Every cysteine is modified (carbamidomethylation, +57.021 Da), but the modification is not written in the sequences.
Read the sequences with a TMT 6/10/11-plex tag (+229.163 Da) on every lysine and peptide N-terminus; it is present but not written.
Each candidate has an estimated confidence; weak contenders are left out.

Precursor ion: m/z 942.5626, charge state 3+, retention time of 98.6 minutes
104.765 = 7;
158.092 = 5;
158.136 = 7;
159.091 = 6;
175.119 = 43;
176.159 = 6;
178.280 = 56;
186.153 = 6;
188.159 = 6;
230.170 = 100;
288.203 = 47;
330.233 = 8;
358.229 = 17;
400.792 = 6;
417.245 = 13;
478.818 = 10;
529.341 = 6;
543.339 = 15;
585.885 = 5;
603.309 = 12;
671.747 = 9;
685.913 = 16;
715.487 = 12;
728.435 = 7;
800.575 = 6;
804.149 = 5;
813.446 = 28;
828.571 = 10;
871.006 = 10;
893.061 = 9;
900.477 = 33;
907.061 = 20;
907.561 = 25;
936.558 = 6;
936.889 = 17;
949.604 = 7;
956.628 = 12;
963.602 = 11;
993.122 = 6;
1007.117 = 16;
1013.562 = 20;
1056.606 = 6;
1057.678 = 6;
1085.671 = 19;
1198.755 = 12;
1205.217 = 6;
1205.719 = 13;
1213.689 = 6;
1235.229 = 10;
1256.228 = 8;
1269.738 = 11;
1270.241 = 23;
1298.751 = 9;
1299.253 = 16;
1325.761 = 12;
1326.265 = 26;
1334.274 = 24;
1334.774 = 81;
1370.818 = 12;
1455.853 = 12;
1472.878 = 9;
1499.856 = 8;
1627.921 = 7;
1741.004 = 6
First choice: QKLQELQEKLSPLGEELR, 0.99
Modified residues: only the fixed ones
Elemental formula: C117[13C]12H220N29[15N]3O37
Theoretical neutral mass: 2824.6631 Da
Explained intensity: 65%
Protein match: Apolipoprotein A-I (APOA1, A0A8C0Q1U9)
Position in protein: 155-172
Observed mass: 2824.666 Da
Marked peaks:
- y(1)-NH3, 158.092
- y(1), 175.119
- whole tag, 230.170
- y(2), 288.203
- a(1), 330.233
- b(1), 358.229
- y(3), 417.245
- b(4)^2, 478.818
- b(5)^2, 543.339
- y(5), 603.309
- y(10)^2, 685.913
- b(2), 715.487
- b(8)^2, 728.435
- a(3), 800.575
- y(7), 813.446
- b(3), 828.571
- y(13)^2, 871.006
- y(8), 900.477
- b(9)^2, 907.061
- b(9)^2 13C, 907.561
- precursor-H2O^3, 936.558
- precursor-NH3^3, 936.889
- b(4), 956.628
- b(10)^2, 963.602
- b(11)^2, 1007.117
- y(9), 1013.562
- a(5), 1057.678
- b(5), 1085.671
- b(6), 1198.755
- b(15)^2, 1205.217
- b(15)^2 13C, 1205.719
- b(16)^2, 1269.738
- b(16)^2 13C, 1270.241
- y(10), 1370.818
- b(8), 1455.853
- y(11), 1499.856
- y(12), 1627.921
- y(13), 1741.004

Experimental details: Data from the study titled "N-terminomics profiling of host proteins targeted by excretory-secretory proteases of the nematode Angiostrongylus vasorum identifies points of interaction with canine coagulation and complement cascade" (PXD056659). Organisms in this study: Canis lupus familiaris and Angiostrongylus vasorum. Conditions of this sample: material: plasma (citrate); health: healthy; tmt channels: Angiostrongylus vasorum ESP-treated and PBS control, 5 dogs each; extract: post-polymer N-terminal peptides (TAILS). Proteolytic enzyme: trypsin. Acquired on Orbitrap Fusion Lumos with HCD.